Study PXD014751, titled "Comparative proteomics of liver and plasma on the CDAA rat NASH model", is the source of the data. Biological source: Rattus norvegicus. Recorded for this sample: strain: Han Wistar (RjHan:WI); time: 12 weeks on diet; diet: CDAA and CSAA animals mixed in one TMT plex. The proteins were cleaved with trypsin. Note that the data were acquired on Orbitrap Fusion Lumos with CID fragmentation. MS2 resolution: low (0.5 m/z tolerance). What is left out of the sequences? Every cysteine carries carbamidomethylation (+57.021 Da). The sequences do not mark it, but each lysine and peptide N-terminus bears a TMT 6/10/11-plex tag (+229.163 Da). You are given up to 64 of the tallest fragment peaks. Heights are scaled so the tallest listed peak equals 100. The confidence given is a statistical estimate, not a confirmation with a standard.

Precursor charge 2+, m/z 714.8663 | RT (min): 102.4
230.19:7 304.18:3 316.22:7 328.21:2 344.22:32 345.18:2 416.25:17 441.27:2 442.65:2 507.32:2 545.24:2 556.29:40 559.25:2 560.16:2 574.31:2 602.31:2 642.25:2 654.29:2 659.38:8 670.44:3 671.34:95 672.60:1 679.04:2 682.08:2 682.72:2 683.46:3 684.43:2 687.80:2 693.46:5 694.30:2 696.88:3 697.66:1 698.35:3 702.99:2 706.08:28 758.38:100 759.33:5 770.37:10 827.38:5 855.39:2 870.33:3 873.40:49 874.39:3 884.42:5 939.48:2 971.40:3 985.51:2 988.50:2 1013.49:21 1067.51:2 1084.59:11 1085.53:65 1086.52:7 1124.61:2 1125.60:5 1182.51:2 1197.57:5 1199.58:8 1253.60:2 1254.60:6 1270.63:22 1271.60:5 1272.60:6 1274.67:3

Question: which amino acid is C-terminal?
Arginine, symbol R.

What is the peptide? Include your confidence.
1. NPDDVGGEALGR (99%)

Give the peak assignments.
316.22 (a1) | 344.22 (b1) | 416.25 (y4) | 441.27 (b2) | 556.29 (b3) | 602.31 (y6) | 654.29 (b4-NH3) | 659.38 (y7) | 671.34 (b4) | 706.08 (precursor-H2O^2) | 758.38 (y8) | 759.33 (y8+i) | 770.37 (b5) | 827.38 (b6) | 855.39 (y9-H2O) | 873.40 (y9) | 874.39 (y9+i) | 884.42 (b7) | 971.40 (y10-NH3) | 985.51 (a8) | 1013.49 (b8) | 1084.59 (b9) | 1085.53 (y11) | 1086.52 (y11+i) | 1197.57 (b10) | 1254.60 (b11)

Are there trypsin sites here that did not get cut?
None were missed.

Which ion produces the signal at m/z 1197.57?
The ion b10 gives the peak at m/z 1197.57; it corresponds to the first 10 residues (NPDDVGGEAL), charge 1+.

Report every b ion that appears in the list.
b1, b2, b3, b4, b5, b6, b7, b8, b9, b10 and b11.